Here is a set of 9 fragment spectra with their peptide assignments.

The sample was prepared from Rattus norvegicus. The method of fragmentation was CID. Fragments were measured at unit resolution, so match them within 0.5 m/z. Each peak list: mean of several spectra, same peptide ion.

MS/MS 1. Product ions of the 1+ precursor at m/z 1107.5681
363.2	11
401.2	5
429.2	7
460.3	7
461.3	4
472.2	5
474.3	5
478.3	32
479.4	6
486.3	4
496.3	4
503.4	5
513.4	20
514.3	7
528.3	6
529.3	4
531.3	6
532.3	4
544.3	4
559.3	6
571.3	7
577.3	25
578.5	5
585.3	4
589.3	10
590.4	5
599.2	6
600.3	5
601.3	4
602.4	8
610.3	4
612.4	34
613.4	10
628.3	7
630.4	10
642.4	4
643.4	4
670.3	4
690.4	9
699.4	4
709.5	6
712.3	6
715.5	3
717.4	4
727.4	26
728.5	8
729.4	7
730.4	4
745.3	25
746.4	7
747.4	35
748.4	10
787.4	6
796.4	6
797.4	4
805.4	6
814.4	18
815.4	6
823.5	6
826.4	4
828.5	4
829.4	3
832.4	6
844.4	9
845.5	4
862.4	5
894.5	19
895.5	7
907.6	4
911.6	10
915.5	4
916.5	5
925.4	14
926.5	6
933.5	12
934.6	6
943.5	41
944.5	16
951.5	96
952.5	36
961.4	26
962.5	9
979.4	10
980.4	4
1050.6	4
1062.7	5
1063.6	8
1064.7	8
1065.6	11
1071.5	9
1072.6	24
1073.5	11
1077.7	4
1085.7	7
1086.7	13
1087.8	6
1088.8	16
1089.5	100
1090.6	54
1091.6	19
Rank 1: GVGFGLVDSEK (confidence 0.99)
Bonds covered: 8 of 10
Assignments: {"y3": 363.2, "y4": 478.3, "y4 isotope": 479.4, "y5": 577.3, "b7-H2O": 612.4, "b7-H2O isotope": 613.4, "b7": 630.4, "y6": 690.4, "b8-H2O": 727.4, "b8-H2O isotope": 728.5, "b8": 745.3, "b8 isotope": 746.4, "y7": 747.4, "y7 isotope": 748.4, "b9-H2O": 814.4, "b9-H2O isotope": 815.4, "y8": 894.5, "y8 isotope": 895.5, "a10 or y9-H2O": 933.5, "b10-H2O": 943.5, "b10-H2O isotope": 944.5, "y9": 951.5, "y9 isotope": 952.5, "b10": 961.4, "b10 isotope": 962.5, "precursor-H2O": 1089.5}

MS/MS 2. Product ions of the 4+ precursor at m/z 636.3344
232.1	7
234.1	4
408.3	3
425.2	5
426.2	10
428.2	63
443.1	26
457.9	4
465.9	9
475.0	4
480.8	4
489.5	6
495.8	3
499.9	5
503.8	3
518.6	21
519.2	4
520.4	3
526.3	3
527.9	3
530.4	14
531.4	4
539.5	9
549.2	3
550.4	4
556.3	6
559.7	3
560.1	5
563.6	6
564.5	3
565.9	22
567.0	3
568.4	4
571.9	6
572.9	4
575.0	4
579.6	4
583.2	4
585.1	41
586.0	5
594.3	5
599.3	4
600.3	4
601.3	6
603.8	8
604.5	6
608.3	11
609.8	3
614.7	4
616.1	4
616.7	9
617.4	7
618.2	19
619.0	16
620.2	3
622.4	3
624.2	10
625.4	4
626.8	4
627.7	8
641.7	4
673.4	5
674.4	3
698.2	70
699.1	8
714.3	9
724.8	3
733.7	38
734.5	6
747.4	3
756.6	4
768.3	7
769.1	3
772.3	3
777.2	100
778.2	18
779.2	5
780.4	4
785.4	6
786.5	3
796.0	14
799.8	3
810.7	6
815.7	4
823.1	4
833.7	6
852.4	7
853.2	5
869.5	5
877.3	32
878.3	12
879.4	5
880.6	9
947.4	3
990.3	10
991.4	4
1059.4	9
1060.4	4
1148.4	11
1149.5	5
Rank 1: LPC[Carbamidomethyl]VEDYLSAILNRLC[Carbamidomethyl]VLHEK (confidence 0.99)
Bonds covered: 10 of 20
Assignments: {"y10^3+": 428.2, "y11^3+": 465.9, "y4": 526.3, "b10-H2O^2+": 565.9, "y9^2+": 585.1, "b5": 599.3, "y5-NH3": 608.3, "y11^2+": 698.2, "b6": 714.3, "y12^2+": 733.7, "y13^2+": 777.2, "y6": 785.4, "y6 isotope": 786.5, "b7": 877.3, "b7 isotope": 878.3, "b8": 990.3, "b8 isotope": 991.4, "b9-H2O": 1059.4, "b9-H2O isotope": 1060.4, "b10": 1148.4, "b10 isotope": 1149.5}

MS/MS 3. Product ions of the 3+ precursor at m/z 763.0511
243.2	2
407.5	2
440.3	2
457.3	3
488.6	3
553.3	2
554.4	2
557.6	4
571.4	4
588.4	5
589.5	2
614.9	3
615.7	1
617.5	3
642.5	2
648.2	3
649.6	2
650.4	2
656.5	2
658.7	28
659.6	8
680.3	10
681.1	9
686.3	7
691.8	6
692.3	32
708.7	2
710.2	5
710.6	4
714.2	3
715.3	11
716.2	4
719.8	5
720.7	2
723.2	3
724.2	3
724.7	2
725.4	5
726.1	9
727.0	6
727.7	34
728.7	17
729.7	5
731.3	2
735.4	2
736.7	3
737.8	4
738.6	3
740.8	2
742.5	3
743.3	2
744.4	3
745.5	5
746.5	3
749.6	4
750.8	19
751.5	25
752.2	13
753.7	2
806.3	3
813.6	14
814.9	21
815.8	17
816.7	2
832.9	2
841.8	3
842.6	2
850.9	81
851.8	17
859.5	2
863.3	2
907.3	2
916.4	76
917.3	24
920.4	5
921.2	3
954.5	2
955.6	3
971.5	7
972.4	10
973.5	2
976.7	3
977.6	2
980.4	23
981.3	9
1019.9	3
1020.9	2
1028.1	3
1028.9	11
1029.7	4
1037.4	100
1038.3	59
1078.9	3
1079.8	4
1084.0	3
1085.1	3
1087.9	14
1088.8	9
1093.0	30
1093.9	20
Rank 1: LTNQMAEAISDHYPVEVTLR (confidence 0.99)
Bonds covered: 12 of 19
Assignments: {"b4": 457.3, "y10^2+": 614.9, "y5": 617.5, "y11^2+": 658.7, "y12^2+": 715.3, "y13^2+": 750.8, "y7": 813.6, "y14^2+": 814.9, "y15^2+": 850.9, "y16^2+": 916.4, "b9": 972.4, "b9 isotope": 973.5, "y17^2+": 980.4, "y18^2+": 1037.4, "y19^2+": 1087.9}

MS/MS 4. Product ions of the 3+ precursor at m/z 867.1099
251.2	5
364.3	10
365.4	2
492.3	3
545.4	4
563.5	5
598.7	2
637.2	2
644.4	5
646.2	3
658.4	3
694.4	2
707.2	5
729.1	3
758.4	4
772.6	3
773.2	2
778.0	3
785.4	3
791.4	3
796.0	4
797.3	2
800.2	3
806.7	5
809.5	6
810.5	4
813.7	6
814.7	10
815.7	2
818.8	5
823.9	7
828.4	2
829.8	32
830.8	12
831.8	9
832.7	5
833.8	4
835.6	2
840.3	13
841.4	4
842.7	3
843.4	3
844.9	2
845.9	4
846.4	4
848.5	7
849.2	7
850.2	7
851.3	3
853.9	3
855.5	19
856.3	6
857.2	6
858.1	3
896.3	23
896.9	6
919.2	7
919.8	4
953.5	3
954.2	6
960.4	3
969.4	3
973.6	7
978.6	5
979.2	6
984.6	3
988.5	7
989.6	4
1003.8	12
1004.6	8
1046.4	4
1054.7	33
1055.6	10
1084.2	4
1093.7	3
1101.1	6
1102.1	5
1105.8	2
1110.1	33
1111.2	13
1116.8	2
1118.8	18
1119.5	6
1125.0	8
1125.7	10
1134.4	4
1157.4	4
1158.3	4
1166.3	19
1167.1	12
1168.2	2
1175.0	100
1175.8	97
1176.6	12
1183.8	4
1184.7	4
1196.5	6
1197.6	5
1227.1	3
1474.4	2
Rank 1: IHLQTTDYGNFLAHETNPLTVSK (confidence 0.99)
Bonds covered: 13 of 22
Assignments: {"b2": 251.2, "b3": 364.3, "b3 isotope": 365.4, "b4": 492.3, "y6": 644.4, "b6": 694.4, "y7": 758.4, "b7": 809.5, "b7 isotope": 810.5, "y15^2+": 814.7, "y22^3+": 829.8, "y16^2+": 896.3, "y17^2+": 953.5, "b17^2+": 978.6, "y9": 988.5, "y9 isotope": 989.6, "y18^2+": 1003.8, "y19^2+": 1054.7, "y20^2+": 1118.8, "y10": 1125.7, "y21-H2O^2+": 1166.3, "y21^2+": 1175.0, "b21^2+": 1183.8}

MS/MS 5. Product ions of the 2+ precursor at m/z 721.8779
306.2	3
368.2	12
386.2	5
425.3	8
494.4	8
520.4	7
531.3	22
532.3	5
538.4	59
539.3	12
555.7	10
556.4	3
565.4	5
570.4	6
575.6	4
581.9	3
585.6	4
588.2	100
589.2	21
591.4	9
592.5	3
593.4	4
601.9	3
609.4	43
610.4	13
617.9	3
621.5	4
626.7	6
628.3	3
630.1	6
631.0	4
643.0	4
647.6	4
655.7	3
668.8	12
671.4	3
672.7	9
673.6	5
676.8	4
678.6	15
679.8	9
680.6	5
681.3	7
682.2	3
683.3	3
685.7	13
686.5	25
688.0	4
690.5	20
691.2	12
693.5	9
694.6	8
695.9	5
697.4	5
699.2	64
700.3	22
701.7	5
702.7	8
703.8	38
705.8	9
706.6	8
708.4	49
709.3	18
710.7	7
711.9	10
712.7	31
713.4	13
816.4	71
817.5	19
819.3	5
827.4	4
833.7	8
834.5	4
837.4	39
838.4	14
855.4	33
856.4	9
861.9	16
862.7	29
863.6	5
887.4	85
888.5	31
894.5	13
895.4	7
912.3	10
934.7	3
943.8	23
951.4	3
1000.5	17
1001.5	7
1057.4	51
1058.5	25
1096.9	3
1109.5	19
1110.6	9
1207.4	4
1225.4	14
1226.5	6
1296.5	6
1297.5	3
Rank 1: GTGGLGLAVEGPSEAK (confidence 0.99)
Bonds covered: 7 of 15
Assignments: {"b5-H2O": 368.2, "b5": 386.2, "b6-H2O": 425.3, "y5": 531.3, "y5 isotope": 532.3, "b7": 556.4, "y6": 588.2, "y6 isotope": 589.2, "y15^2+": 693.5, "b9-H2O": 708.4, "b9-H2O isotope": 709.3, "precursor-H2O^2+": 712.7, "y8": 816.4, "y8 isotope": 817.5, "a10": 827.4, "b10-H2O": 837.4, "b10-H2O isotope": 838.4, "b10": 855.4, "b10 isotope": 856.4, "y9": 887.4, "y9 isotope": 888.5, "b11-H2O": 894.5, "b11-H2O isotope": 895.4, "b11": 912.3, "y10": 1000.5, "y10 isotope": 1001.5, "y11": 1057.4, "y11 isotope": 1058.5}

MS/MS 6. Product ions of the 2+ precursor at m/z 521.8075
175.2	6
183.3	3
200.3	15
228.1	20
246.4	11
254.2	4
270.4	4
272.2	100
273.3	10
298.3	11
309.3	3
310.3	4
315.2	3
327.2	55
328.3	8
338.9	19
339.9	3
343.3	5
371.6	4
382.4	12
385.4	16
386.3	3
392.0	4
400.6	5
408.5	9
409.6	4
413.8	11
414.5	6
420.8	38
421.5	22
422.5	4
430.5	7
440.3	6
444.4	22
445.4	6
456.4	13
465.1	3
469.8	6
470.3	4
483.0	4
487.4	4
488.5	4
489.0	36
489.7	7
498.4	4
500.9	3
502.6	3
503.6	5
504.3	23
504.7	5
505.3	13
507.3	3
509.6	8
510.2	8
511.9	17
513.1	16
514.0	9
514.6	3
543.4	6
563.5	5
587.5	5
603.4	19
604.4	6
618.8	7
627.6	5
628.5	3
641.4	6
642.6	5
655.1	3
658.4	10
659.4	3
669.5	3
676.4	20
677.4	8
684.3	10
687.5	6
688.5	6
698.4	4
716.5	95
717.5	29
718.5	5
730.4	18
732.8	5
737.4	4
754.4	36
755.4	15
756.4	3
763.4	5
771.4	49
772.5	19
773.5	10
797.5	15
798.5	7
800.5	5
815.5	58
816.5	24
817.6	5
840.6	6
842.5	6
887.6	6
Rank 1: NLVLM[Oxidation]ALPR (confidence 0.99)
Bonds covered: 7 of 8
Assignments: {"y1": 175.2, "a2": 200.3, "b2": 228.1, "y2-H2O": 254.2, "y2": 272.2, "b3-H2O": 309.3, "b3-NH3": 310.3, "b3": 327.2, "y3": 385.4, "y3 isotope": 386.3, "y7^2+": 408.5, "b4": 440.3, "y4": 456.4, "y5": 603.4, "y5 isotope": 604.4, "b6-NH3": 641.4, "b6": 658.4, "b6 isotope": 659.4, "y6": 716.5, "y6 isotope": 717.5, "b7-NH3": 754.4, "b7-NH3 isotope": 755.4, "b7": 771.4, "b7 isotope": 772.5, "y7": 815.5, "y7 isotope": 816.5}

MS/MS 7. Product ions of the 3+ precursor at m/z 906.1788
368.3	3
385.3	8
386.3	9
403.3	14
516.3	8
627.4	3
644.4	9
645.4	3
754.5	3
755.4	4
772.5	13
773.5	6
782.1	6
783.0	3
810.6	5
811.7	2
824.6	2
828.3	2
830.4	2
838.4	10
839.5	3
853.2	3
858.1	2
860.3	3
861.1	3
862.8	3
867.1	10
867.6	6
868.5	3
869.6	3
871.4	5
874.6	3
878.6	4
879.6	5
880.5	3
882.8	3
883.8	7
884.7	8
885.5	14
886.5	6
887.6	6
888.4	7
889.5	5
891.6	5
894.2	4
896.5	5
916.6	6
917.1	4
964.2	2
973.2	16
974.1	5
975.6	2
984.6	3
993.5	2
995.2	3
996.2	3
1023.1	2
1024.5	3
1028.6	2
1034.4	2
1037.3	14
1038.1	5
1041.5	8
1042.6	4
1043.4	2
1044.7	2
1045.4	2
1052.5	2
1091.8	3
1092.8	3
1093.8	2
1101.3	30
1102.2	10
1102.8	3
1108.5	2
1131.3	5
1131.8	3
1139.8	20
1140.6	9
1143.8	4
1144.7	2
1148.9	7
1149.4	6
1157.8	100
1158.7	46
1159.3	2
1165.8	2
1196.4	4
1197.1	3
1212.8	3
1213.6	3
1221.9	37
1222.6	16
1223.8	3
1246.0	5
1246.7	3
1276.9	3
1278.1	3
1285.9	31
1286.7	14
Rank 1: LLVIPIDGSHWLSMLGVIQQLQQK (confidence 0.99)
Bonds covered: 9 of 23
Assignments: {"y3-NH3": 386.3, "y3": 403.3, "y4": 516.3, "y5": 644.4, "y5 isotope": 645.4, "y6": 772.5, "y6 isotope": 773.5, "b15^2+": 838.4, "b16^2+": 867.1, "y7": 885.5, "y7 isotope": 886.5, "b18^2+": 973.2, "y8": 984.6, "b19^2+": 1037.3, "b20^2+": 1101.3, "y20^2+": 1139.8, "b21^2+": 1157.8, "b22^2+": 1221.9, "b23^2+ or y11": 1285.9}

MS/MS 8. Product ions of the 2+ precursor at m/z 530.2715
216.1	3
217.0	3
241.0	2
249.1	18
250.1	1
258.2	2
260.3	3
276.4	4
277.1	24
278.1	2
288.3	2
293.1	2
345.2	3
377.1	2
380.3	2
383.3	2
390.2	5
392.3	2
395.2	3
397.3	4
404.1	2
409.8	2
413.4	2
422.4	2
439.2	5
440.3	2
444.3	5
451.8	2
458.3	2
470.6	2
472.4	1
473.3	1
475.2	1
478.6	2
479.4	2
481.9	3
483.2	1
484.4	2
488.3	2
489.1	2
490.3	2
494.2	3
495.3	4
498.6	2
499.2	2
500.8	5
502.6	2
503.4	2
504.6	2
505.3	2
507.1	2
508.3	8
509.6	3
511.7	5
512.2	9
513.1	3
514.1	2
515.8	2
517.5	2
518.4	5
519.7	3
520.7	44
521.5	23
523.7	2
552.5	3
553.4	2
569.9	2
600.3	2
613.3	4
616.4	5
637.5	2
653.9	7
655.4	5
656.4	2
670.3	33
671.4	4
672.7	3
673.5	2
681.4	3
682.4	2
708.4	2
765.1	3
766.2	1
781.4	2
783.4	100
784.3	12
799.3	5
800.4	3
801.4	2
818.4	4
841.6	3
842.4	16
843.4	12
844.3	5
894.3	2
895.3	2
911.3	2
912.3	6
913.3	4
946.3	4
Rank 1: IYIGSSYEK (confidence 0.99)
Bonds covered: 4 of 8
Assignments: {"a2": 249.1, "b2": 277.1, "b3": 390.2, "y3": 439.2, "y4-H2O": 508.3, "y5": 613.3, "y6": 670.3, "y6 isotope": 671.4, "y7": 783.4}

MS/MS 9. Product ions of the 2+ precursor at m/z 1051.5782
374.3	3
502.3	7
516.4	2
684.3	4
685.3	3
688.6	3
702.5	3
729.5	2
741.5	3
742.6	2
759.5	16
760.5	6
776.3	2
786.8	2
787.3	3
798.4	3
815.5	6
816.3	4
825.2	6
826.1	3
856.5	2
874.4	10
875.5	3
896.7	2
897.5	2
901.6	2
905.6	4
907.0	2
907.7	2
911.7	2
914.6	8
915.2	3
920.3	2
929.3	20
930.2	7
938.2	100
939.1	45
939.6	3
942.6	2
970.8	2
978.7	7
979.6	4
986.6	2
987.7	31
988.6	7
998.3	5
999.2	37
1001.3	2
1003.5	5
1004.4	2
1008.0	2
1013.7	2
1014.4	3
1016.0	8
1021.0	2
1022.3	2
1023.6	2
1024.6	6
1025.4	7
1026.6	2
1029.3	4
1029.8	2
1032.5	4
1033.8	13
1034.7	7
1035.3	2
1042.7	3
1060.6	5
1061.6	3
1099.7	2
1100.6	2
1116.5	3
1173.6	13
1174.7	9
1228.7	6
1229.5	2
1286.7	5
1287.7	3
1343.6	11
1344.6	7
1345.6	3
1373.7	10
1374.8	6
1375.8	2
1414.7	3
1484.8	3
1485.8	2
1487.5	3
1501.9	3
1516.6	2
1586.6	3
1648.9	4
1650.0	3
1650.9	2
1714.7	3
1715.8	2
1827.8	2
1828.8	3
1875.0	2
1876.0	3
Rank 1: KVPEFQSLIGEDATAQLKK (confidence 0.99)
Bonds covered: 15 of 18
Assignments: {"y9^2+": 502.3, "y4": 516.4, "y7-H2O": 741.5, "y7": 759.5, "y7 isotope": 760.5, "b7-H2O": 798.4, "y8": 874.4, "y8 isotope": 875.5, "b17^2+": 914.6, "b8 or y17-H2O^2+": 929.3, "y17^2+": 938.2, "y18^2+": 987.7, "y9": 1003.5, "y9 isotope": 1004.4, "b9-H2O": 1024.6, "y10": 1060.6, "y10 isotope": 1061.6, "b10": 1099.7, "y11": 1173.6, "y11 isotope": 1174.7, "b11": 1228.7, "b11 isotope": 1229.5, "y12": 1286.7, "y12 isotope": 1287.7, "b12": 1343.6, "b12 isotope": 1344.6, "y13": 1373.7, "y13 isotope": 1374.8, "b13": 1414.7, "y14-NH3": 1484.8, "y14-NH3 isotope": 1485.8, "y14": 1501.9, "y15": 1648.9, "y15 isotope": 1650.0, "b16": 1714.7, "b16 isotope": 1715.8, "b17": 1827.8, "b17 isotope": 1828.8, "y17": 1875.0, "y17 isotope": 1876.0}